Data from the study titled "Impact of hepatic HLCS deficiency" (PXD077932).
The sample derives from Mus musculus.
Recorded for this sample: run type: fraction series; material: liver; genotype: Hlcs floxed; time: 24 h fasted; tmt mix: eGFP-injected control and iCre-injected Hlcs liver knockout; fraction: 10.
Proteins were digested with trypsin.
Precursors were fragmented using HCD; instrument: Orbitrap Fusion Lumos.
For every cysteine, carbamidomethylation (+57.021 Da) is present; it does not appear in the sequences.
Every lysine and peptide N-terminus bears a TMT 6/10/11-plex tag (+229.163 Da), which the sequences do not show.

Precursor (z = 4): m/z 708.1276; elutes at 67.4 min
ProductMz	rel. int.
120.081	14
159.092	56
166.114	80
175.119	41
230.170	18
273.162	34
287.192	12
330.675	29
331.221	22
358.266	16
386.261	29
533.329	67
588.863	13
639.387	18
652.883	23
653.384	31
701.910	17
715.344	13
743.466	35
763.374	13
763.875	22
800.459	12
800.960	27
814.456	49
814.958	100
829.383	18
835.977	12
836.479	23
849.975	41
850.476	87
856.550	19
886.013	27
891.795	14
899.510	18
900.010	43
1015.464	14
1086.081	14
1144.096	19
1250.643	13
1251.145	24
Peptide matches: {"GVFPLLYREPPEAVWADDVDRR": 0.99}
Modifications: only the fixed ones
Elemental formula: C127[13C]4H198N33[15N]O36
Error: +0.0 ppm
Matched intensity: 60%
Protein match: Pyruvate kinase PKLR (Pklr, P53657)
Location: 511-532
Protein's organism: Mus musculus
Residues the ladder does not order: P4-L5, Y7-E9, P10-E12, W15-D17, V19-D20
Peak assignments:
120.081 Imm-F
159.092 Imm-W
166.114 y2^2
175.119 y1
230.170 whole tag
273.162 y4^2
287.192 b1
330.675 y5^2
331.221 y2
358.266 a2
386.261 b2
533.329 b3
652.883 b9^2
653.384 b9^2 isotope
743.466 b5
763.374 y13^2
763.875 y13^2 isotope
814.456 b12^2
829.383 y7-NH3
849.975 b13^2
856.550 b6
899.510 b14^2
1015.464 y8-NH3